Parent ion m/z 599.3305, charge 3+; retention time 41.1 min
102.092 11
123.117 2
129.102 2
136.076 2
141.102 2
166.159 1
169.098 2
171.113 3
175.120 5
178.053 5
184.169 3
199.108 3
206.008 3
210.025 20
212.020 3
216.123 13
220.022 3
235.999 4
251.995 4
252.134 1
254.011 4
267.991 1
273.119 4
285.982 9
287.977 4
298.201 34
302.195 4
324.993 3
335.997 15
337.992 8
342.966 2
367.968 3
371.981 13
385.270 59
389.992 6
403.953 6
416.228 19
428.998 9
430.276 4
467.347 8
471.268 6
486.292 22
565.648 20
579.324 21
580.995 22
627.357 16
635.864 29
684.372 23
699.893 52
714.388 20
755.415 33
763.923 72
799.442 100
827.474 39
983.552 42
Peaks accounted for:
mz,ion
175.120,y1
430.276,y4
486.292,y8²⁺
579.324,y10²⁺
635.864,y11²⁺
699.893,y12²⁺
763.923,y13²⁺
799.442,y14²⁺
565.648,y15³⁺
199.108,b2
627.357,y11-NH3²⁺
755.415,y13-NH3²⁺
252.134,b3-H2O
171.113,a2
141.102,internal PA-CO
169.098,internal PA
Plausible peptides:
- TPAQQIADRQKELAAR - firm, 99%
Mods: none; Chemical formula: C75H130N26O25; Calculated monoisotopic mass: 1794.9700 Da; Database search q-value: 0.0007; Observed mass: 1794.970 Da

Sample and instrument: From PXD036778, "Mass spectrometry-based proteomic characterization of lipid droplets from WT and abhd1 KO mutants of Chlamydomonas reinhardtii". Sample from Chlamydomonas reinhardtii. Experimental condition: material: isolated lipid droplets; treatment: nitrogen starvation; genotype: wild type. Digestion protease: trypsin. Instrument used: Q Exactive HF.